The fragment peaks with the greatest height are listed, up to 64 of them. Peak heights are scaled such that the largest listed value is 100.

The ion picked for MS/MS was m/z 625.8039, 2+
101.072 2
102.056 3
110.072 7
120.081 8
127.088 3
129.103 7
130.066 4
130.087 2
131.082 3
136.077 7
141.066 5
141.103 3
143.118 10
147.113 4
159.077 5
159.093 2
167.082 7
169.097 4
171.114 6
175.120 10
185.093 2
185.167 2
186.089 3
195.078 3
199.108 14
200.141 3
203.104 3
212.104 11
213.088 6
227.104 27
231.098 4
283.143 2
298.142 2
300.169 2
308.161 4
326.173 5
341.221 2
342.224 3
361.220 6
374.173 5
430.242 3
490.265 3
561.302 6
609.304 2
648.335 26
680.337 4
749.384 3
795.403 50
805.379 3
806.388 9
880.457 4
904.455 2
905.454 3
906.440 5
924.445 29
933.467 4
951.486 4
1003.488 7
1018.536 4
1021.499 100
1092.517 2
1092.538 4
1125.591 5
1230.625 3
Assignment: ASAPEFSAESVR
Estimated confidence: 99%
Molecular formula: C53H83N15O20
Calculated mass: 1249.5939 Da
Precursor error: -0.5 ppm
Explained intensity: 68%
Bonds covered: 9 of 11
Protein match: Acetolactate synthase (ilvB, A0A7H8UBA7)
Organism: Enterobacter cloacae
Neutral mass: 1249.593 Da
Residues whose order the peaks leave open: A1-S2, S10-V11
Explained peaks:
101.072 2 none
102.056 3 immonium E
110.072 7 none
120.081 8 immonium F
127.088 3 none
129.103 7 none
130.066 4 none
130.087 2 none
131.082 3 a2+
136.077 7 none
141.066 5 b2-H2O+
141.103 3 int(AP-CO)
143.118 10 none
147.113 4 none
159.077 5 b2+
159.093 2 none
167.082 7 none
169.097 4 int(AP)
171.114 6 none
175.120 10 y1+
185.093 2 none
185.167 2 none
186.089 3 none
195.078 3 none
199.108 14 int(PE-CO)
200.141 3 none
203.104 3 none
212.104 11 b3-H2O+
213.088 6 none
227.104 27 int(PE)
231.098 4 none
283.143 2 none
298.142 2 int(APE)
300.169 2 none
308.161 4 none
326.173 5 none
341.221 2 none
342.224 3 none
361.220 6 y3+
374.173 5 int(PEF)
430.242 3 none
490.265 3 y4+
561.302 6 y5+
609.304 2 none
648.335 26 y6+
680.337 4 none
749.384 3 none
795.403 50 y7+
805.379 3 none
806.388 9 none
880.457 4 none
904.455 2 none
905.454 3 none
906.440 5 y8-H2O+
924.445 29 y8+
933.467 4 none
951.486 4 none
1003.488 7 y9-H2O+
1018.536 4 none
1021.499 100 y9+
1092.517 2 none
1092.538 4 y10+
1125.591 5 none
1230.625 3 none

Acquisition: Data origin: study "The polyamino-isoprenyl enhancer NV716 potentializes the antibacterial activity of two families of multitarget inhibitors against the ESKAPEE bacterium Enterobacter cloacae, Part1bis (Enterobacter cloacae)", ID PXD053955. The material is from Enterobacter cloacae. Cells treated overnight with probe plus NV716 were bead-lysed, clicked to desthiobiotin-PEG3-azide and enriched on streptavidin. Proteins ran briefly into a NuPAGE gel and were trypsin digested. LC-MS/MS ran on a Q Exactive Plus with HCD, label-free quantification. Sample details: strain: ATCC 23355; material: cell lysate; extract: streptavidin enrichment of click-labelled proteins. Protein digestion was performed with trypsin. For these measurements the instrument was Q Exactive Plus. Note that fragments of known charge are reported as if singly charged.